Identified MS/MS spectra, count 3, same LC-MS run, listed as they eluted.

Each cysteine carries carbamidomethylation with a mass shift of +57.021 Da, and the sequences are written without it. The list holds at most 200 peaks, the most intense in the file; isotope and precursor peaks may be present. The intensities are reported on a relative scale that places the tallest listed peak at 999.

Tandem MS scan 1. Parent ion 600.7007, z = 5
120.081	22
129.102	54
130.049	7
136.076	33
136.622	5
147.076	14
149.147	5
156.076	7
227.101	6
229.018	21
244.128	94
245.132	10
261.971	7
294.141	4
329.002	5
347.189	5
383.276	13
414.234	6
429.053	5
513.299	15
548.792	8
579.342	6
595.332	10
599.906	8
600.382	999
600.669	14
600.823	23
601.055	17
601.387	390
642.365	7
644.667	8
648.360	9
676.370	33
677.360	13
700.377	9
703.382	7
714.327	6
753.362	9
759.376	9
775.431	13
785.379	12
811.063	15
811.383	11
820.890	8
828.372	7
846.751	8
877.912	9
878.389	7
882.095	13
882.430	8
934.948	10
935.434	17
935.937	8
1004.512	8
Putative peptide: KLGDVYVNDAFGTAHRAHSSM[Oxidation]VGVNLPQ (90%)
Mods: oxidation on M21
Theoretical neutral mass: 2998.4719 Da
Matched intensity: 13%
Protein match: Phosphoglycerate kinase 1 (PGK1, P00558)
Fragment ions: 147.076 = y1, 244.128 = y2, 414.234 = b4, 513.299 = b5, 676.370 = b6, 775.431 = b7, 1004.512 = b9, 130.049 = y1-NH3, 227.101 = y2-NH3, 120.081 = imm(F), 136.076 = imm(Y), 245.132 = y2 isotope

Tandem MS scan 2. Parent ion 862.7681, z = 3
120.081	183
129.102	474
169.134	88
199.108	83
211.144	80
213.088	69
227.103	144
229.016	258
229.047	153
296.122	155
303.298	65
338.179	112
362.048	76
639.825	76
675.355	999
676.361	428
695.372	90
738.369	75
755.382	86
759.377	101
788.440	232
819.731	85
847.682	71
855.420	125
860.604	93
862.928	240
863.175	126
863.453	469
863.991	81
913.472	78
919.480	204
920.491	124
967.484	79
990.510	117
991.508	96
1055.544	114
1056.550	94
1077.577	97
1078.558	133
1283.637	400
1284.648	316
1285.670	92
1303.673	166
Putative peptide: KQLENVLDDLDPESAMLPAGFRQ (90%)
Mods: none
Theoretical neutral mass: 2585.2796 Da
Matched intensity: 53%
Protein match: Tropomodulin-2 (TMOD2, Q9NZR1)
Fragment ions: 675.355 = y6, 338.179 = y6++, 788.440 = y7, 919.480 = y8, 990.510 = y9, 1055.544 = b9, 1283.637 = b11, 755.382 = b13++, 120.081 = b2-H2O++, 695.372 = b6-NH3, 199.108 = int(PE-CO), 211.144 = int(LP), 213.088 = int(DP), 227.103 = int(PE), 676.361 = y6 isotope, 920.491 = y8 isotope, 991.508 = y9 isotope, 1056.550 = b9 isotope, 1284.648 = b11 isotope

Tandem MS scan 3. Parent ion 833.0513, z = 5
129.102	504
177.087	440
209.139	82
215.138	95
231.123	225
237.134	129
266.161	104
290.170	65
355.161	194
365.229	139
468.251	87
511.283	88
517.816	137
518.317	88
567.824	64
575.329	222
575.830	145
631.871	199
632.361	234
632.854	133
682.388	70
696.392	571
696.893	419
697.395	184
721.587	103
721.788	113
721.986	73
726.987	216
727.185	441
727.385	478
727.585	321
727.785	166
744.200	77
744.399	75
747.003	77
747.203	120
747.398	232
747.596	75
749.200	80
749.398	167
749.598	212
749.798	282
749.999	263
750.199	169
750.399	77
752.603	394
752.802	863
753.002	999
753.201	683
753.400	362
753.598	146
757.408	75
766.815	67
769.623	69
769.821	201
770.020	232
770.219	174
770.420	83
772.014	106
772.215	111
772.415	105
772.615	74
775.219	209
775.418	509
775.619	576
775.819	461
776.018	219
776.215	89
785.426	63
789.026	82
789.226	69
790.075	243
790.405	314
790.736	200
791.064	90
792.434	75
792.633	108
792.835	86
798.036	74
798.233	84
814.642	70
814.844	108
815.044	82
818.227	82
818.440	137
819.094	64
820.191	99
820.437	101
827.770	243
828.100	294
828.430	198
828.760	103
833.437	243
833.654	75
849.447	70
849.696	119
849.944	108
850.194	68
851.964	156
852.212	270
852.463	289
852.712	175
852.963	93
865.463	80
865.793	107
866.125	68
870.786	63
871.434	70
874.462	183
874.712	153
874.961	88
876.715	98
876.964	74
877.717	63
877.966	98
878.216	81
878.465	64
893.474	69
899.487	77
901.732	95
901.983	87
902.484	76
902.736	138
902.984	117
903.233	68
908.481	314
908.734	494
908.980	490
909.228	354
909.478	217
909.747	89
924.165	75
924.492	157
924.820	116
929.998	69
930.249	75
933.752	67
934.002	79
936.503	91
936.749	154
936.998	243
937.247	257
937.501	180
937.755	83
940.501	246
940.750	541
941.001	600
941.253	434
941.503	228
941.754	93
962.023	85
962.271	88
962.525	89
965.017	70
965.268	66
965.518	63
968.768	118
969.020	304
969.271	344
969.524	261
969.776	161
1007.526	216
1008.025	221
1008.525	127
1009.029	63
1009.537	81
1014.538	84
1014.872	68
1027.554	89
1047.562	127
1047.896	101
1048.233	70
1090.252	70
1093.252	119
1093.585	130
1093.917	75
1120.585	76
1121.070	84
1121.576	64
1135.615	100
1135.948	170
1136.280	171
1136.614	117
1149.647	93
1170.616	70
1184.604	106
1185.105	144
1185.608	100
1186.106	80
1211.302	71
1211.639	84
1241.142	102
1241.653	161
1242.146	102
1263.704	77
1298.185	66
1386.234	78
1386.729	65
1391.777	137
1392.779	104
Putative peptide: KHVPRAVFVDLEPTVIDEVRTGTYRQLFHPEQLITG (90%)
Mods: none
Theoretical neutral mass: 4160.2171 Da
Matched intensity: 12%
Fragment ions: 177.087 = y2, 290.170 = y3, 757.408 = y7, 266.161 = b2, 365.229 = b3, 517.816 = b9++, 1149.647 = b10, 575.329 = b10++, 631.871 = b11++, 1391.777 = b12, 696.392 = b12++, 908.481 = b24+++, 1135.615 = b29+++, 1014.538 = b18-H2O++, 518.317 = b9++ isotope, 575.830 = b10++ isotope, 696.893 = b12++ isotope, 697.395 = b12++ 2nd isotope, 1135.948 = b29+++ isotope, 1136.280 = b29+++ 2nd isotope, 1136.614 = b29+++ 3rd isotope, 1392.779 = b12 isotope

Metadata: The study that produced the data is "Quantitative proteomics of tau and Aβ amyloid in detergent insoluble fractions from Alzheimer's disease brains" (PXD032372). Species: Homo sapiens. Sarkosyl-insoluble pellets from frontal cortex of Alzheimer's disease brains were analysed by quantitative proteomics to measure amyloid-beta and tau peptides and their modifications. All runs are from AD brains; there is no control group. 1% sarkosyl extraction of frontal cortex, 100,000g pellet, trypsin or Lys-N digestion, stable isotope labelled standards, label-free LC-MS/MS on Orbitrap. Enzymatic digestion was performed using Lys-N. Instrument = Orbitrap Eclipse; fragmentation = HCD.